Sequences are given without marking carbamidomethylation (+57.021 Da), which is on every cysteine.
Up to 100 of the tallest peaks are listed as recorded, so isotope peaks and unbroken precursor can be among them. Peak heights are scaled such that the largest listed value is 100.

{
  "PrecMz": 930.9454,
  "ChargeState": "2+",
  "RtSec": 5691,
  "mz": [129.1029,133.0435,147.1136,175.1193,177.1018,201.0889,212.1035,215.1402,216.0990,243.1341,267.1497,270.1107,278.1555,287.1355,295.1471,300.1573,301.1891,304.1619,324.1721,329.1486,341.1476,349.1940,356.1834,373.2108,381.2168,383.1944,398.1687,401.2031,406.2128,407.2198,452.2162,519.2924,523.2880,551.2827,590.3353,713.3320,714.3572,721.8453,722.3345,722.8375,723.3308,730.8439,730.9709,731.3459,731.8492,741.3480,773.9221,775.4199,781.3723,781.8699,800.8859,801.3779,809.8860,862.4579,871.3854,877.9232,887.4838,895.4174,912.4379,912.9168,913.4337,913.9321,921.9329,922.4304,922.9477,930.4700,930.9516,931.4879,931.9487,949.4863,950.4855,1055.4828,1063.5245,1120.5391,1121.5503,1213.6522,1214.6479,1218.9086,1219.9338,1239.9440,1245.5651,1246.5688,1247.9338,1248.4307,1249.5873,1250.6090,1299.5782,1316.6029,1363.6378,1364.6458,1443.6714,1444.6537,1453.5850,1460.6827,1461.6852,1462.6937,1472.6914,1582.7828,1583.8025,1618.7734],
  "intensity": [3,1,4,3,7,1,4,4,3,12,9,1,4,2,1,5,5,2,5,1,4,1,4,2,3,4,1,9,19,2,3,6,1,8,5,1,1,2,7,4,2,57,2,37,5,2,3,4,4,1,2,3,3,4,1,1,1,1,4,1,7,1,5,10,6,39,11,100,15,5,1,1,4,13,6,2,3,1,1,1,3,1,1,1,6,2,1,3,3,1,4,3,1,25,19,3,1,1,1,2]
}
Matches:
1. IEGTPNEGNSSGQAIGAMK - 0.99
Mods: none | Elemental formula: C75H125N23O30S | Calculated monoisotopic mass: 1859.8683 Da | Error: +4.2 ppm | Matched intensity: 55% | Measured neutral mass: 1859.876 Da | Residues whose order the peaks leave open: I1-E2, G12-Q13
Fragment ions: y1-H2O = 129.1029 | y1 = 147.1136 | int. PN = 212.1035 | a2 = 215.1402 | b2 = 243.1341 | y2 = 278.1555 | b3 = 300.1573 | int. PNE = 341.1476 | y3 = 349.1940 | a4 = 373.2108 | b4-H2O = 383.1944 | int. PNEG = 398.1687 | b4 = 401.2031 | y4 = 406.2128 | y4 M+1 = 407.2198 | y5 = 519.2924 | y6 = 590.3353 | y15-H2O 2+ = 721.8453 | y15-NH3 2+ = 722.3345 | y15-NH3 2+ M+1 = 722.8375 | y15 2+ = 730.8439 | y15 2+ M+1 = 731.3459 | y15 2+ M+2 = 731.8492 | b7 = 741.3480 | y8 = 775.4199 | y16 2+ = 781.3723 | y16 2+ M+1 = 781.8699 | y17-H2O 2+ = 800.8859 | y17-NH3 2+ = 801.3779 | y17 2+ = 809.8860 | y9 = 862.4579 | precursor-H2O 2+ = 921.9329 | precursor-NH3 2+ = 922.4304 | precursor 2+ = 930.9516 | y10 = 949.4863 | y10 M+1 = 950.4855 | y11 = 1063.5245 | y12 = 1120.5391 | y12 M+1 = 1121.5503 | y13 = 1249.5873 | y14 = 1363.6378 | y14 M+1 = 1364.6458 | y15-NH3 = 1443.6714 | y15 = 1460.6827 | y15 M+1 = 1461.6852 | y15 M+2 = 1462.6937 | y17 = 1618.7734

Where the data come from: Recorded for this sample: organism: Synechococcus; treatment: cyanophage infection. The sample was digested using trypsin. Fragmentation by HCD; spectra measured on Q Exactive.